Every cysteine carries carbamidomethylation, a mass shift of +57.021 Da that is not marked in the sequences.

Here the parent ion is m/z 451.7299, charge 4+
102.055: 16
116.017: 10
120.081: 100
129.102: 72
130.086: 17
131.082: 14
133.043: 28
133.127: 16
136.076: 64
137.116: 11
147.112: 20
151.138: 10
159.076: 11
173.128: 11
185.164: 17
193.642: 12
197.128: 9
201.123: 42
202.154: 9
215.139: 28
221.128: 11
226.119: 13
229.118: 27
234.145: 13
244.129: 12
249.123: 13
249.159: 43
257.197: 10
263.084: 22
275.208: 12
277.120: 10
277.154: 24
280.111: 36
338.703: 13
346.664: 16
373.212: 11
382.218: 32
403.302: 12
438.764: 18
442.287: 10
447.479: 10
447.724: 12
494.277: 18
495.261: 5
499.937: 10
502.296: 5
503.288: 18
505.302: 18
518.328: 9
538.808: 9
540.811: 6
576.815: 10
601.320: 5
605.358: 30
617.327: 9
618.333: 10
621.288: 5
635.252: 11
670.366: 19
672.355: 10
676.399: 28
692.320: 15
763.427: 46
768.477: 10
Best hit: CFDKTFEISASDKKK (0.99)
Calculated monoisotopic mass: 1802.8873 Da | Precursor error: +1.8 ppm | Neutral mass: 1802.890 Da
What each peak is: {"120.081": "immonium F", "129.102": "y1-H2O", "763.427": "y7", "201.123": "int(IS)", "280.111": "a2", "382.218": "y7^2", "605.358": "y5", "133.043": "a1", "676.399": "y6", "147.112": "y1", "494.277": "y9-H2O^2", "438.764": "y8^2", "130.086": "y1-NH3", "102.055": "immonium E", "131.082": "int(SA-CO)", "338.703": "y6^2", "249.123": "int(TF)", "244.129": "int(DK)", "403.302": "y3", "275.208": "y2", "193.642": "y3-NH3^2", "373.212": "y7-H2O^2", "635.252": "b5-NH3", "221.128": "int(TF-CO)", "173.128": "int(IS-CO)", "159.076": "int(SA)", "576.815": "y10^2", "277.120": "int(FE)", "618.333": "y11-H2O^2", "257.197": "y2-H2O", "202.154": "y3^2", "518.328": "y4"}

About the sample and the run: Sample species: Homo sapiens. Sample details: extract: whole proteome; method: triplex SILAC (light/medium/heavy), basic reversed-phase fractionation, Q Exactive; silac mix: light lenalidomide 1 uM, medium lenalidomide 10 uM, heavy DMSO; fraction: 04. Digestion protease: trypsin. Fragmentation | HCD.